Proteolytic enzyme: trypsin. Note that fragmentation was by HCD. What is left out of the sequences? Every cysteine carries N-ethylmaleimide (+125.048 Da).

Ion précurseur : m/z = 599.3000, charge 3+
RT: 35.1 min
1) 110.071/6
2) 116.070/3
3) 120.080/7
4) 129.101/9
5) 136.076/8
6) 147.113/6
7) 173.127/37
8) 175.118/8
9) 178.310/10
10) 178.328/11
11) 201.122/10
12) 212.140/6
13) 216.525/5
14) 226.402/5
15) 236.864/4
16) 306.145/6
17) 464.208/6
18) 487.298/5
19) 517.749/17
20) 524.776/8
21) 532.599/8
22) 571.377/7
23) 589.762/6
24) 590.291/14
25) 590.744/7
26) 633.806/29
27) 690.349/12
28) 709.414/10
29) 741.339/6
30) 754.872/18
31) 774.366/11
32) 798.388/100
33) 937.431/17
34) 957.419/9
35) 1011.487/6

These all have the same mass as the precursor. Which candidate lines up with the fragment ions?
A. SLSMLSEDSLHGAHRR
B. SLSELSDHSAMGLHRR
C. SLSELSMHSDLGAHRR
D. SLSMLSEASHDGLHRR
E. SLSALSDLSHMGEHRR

The answer is C. Matched b and y ions: 5 for A, 7 for B, 9 for C, 5 for D and 4 for E.

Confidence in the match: 99%
Assigned peaks: 110.07 -> immonium H | 173.13 -> a2 | 175.12 -> y1 | 201.12 -> b2 | 524.78 -> y9^2 | 590.29 -> y10^2 | 633.81 -> y11^2 | 690.35 -> y12^2 | 709.41 -> y6 | 754.87 -> y13^2 | 798.39 -> y14^2